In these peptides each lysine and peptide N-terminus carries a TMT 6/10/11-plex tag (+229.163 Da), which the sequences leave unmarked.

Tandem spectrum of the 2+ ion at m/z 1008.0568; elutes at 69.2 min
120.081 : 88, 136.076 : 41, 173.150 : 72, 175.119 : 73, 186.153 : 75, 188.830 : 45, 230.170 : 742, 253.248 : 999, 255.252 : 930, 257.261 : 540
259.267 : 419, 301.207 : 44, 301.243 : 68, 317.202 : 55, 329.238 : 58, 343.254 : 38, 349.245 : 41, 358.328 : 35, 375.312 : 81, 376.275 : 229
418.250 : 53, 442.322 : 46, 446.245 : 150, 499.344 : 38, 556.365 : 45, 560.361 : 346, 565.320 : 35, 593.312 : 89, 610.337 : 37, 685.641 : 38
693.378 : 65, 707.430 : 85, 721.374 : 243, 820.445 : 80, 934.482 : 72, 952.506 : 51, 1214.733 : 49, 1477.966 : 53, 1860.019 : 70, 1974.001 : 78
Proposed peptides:
- SEFQVNQVFFPSK (confidence 99%)
Share of listed intensity explained: 36%
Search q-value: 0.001
Protein match: Prolyl endopeptidase (KIW84_050379, A0A9D4WH88)
Position in protein: 444-456
Precursor neutral mass: 2014.099 Da
Order not shown by the fragments: Q7-F9, P11-S12
Annotated peaks: [(230.170, "tag ion"), (560.361, "y3"), (721.374, "b4"), (376.275, "y1"), (446.245, "b2"), (593.312, "b3"), (120.081, "immonium F"), (707.430, "y4"), (820.445, "b5"), (934.482, "b6"), (693.378, "a4"), (317.202, "b1"), (418.250, "a2"), (565.320, "a3")]

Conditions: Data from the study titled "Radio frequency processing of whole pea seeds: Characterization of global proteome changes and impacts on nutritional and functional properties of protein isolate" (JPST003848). The sample was sourced from Lathyrus oleraceus subsp. oleraceus. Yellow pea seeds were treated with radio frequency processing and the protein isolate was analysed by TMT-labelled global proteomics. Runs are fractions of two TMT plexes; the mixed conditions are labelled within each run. The sample: material: seed protein isolate. Protease: trypsin. Run on Q Exactive.